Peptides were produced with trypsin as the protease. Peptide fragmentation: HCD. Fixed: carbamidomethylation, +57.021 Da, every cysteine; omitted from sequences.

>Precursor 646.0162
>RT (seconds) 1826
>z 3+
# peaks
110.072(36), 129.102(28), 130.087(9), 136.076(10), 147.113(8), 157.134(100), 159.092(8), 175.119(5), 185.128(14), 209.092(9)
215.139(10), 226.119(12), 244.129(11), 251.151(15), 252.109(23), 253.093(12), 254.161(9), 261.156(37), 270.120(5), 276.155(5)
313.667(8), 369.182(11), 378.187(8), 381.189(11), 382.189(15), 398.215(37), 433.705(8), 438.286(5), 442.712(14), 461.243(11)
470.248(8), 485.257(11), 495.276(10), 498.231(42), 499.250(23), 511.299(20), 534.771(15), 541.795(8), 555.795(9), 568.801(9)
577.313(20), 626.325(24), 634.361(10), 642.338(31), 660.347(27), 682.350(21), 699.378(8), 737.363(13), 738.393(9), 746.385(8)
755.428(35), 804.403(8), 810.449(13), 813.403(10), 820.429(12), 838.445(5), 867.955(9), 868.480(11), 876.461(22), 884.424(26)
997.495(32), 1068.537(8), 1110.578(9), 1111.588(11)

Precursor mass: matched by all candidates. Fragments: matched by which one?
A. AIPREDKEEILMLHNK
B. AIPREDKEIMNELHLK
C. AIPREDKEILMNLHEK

It's A: AIPREDKEEILMLHNK. b and y ions with a match: 15 for A, 7 for B and 8 for C.

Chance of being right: 0.99
Ions assigned: 110.072 [imm H] | 129.102 [y1-H2O] | 130.087 [y1-NH3] | 147.113 [y1] | 157.134 [a2] | 185.128 [b2] | 244.129 [y2-NH3] | 251.151 [int LH] | 252.109 [int HN] | 254.161 [int PR] | 261.156 [y2] | 381.189 [y3-NH3] | 382.189 [int MLH] | 398.215 [y3] | 438.286 [b4] | 461.243 [b8-H2O^2+] | 470.248 [b8^2+] | 495.276 [int LMLH] | 498.231 [int PRED] | 511.299 [y4] | 534.771 [b9^2+] | 626.325 [int PREDK] | 642.338 [y5] | 682.350 [b6] | 738.393 [y6-NH3] | 755.428 [y6] | 810.449 [b7] | 838.445 [b14^2+] | 867.955 [y14-NH3^2+] | 876.461 [y14^2+] | 1068.537 [b9]